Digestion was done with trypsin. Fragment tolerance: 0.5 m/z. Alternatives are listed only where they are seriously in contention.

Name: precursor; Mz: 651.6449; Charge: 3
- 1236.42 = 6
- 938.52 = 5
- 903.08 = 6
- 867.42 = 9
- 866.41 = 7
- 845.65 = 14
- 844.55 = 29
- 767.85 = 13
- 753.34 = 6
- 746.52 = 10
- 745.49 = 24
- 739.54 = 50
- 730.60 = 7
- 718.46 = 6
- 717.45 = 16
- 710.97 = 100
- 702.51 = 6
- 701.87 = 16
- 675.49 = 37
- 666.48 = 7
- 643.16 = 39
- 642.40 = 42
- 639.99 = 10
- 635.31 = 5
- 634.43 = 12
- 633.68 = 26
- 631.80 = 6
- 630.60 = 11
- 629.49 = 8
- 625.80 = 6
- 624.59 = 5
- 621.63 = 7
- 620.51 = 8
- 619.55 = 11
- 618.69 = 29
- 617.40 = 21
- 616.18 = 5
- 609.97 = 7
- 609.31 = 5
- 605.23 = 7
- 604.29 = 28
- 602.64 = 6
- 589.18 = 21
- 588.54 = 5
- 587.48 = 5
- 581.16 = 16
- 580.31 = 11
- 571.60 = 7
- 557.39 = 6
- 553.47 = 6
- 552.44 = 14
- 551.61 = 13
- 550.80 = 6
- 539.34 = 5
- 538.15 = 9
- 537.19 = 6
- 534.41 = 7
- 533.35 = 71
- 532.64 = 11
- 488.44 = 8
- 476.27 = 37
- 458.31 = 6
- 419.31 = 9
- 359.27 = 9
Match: VYM(ox)QPASEGTGVIAGGPM(ox)R
Confidence: 99%
Elemental formula: C82H133N23O28S2
Monoisotopic mass: 1951.9132 Da
Precursor mass error: -0.2 ppm
Share of listed intensity explained: 53%
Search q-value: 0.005
Stretches of unproven order: V1-Q4, P5-A6, E8-V12, P17-R19
Interpreted peaks: {"419.31": "y3", "476.27": "y4", "533.35": "y5", "604.29": "y6", "717.45": "y7", "359.27": "y7^2", "581.16": "y12^2", "624.59": "y13^2", "538.15": "b4", "1236.42": "b12", "618.69": "b12^2", "675.49": "b13^2", "710.97": "b14^2", "739.54": "b15^2", "767.85": "b16^2", "458.31": "y4-H2O", "617.40": "b5-H2O", "609.97": "b12-H2O^2", "666.48": "b13-H2O^2", "701.87": "b14-H2O^2", "534.41": "y5+i", "605.23": "y6+i", "718.46": "y7+i"}